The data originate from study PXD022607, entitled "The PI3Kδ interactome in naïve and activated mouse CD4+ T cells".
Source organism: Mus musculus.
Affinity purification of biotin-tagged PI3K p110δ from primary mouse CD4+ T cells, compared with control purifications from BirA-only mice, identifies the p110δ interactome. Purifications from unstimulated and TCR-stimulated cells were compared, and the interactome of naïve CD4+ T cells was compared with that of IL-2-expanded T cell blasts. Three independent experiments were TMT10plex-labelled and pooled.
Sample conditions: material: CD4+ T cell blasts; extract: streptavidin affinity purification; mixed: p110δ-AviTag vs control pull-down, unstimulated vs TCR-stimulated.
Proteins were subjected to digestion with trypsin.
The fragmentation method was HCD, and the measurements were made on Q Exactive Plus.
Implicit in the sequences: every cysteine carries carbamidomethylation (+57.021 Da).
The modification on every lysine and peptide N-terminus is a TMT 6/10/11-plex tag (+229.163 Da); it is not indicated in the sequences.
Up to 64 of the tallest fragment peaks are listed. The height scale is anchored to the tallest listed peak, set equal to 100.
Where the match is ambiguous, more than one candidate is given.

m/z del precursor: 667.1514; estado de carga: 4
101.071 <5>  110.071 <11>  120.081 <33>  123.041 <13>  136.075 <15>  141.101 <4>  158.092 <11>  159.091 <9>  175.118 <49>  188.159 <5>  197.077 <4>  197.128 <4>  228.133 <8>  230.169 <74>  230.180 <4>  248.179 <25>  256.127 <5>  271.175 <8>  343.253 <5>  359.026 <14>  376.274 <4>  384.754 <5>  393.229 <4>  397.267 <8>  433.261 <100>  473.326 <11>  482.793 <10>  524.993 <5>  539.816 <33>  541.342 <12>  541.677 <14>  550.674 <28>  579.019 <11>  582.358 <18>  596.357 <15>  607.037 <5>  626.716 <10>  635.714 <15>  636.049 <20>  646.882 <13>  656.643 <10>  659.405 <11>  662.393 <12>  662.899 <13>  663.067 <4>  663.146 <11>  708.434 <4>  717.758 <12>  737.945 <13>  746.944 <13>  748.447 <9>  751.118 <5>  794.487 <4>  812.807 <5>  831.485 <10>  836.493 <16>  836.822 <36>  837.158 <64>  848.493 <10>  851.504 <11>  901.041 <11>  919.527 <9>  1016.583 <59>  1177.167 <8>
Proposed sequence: YKDVNITKPASVFVQLR
Posterior probability: 0.99
Intensity explained: 61% | Bond coverage: 13 of 16 | Protein match: Nuclear factor NF-kappa-B p105 subunit (Nfkb1, P25799) | Order not fixed by the main ion series: K2-D3, V14-L16
Peak annotations:
imm. Q: 101.071
imm. F: 120.081
imm. Y: 136.075
y(1)-NH3: 158.092
y(1): 175.118
int. NI: 228.133
tag ion: 230.169
int. PAS: 256.127
y(2)-NH3: 271.175
b(1): 393.229
b(3)++: 433.261
b(4)++: 482.793
b(5)++: 539.816
b(8)+++: 550.674
b(6)++: 596.357
b(11)+++: 635.714
b(11)+++ isotope: 636.049
b(7)++: 646.882
y(5): 662.393
parent-NH3++++: 662.899
parent-NH3++++ isotope: 663.146
b(13)+++: 717.758
y(11)++: 737.945
y(12)++: 794.487
y(7): 848.493
y(13)++: 851.504
y(14)++: 901.041
y(8): 919.527
y(9): 1016.583